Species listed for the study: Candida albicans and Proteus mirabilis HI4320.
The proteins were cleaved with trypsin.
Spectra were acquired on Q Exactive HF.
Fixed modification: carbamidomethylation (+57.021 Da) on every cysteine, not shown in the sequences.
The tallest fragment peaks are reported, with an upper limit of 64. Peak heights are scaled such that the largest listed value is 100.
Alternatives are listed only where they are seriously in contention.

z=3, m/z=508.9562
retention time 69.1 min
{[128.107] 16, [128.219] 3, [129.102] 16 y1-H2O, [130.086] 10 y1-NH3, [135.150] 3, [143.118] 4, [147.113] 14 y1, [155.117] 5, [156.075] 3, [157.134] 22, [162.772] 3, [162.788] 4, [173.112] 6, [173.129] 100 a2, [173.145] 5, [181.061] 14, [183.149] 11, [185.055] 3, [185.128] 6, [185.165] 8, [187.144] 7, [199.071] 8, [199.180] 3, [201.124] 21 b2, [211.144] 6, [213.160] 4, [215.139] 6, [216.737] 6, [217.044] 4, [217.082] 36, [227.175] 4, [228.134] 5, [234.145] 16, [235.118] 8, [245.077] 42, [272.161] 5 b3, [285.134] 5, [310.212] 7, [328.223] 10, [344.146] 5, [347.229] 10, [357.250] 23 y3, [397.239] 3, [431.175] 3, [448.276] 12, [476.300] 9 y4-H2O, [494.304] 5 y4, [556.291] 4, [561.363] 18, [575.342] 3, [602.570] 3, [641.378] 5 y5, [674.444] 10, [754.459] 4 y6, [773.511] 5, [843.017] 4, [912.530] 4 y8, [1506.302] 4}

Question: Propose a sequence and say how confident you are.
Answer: TVALNNGTLFHPIK (confident)
Probable second peptide in the scan: DEVILTLSK (2+), giving y2 = 234.145, b2 = 245.077, b3 = 344.146, y3 = 347.229, y4 = 448.276, y5 = 561.363, y6 = 674.444, y7 = 773.511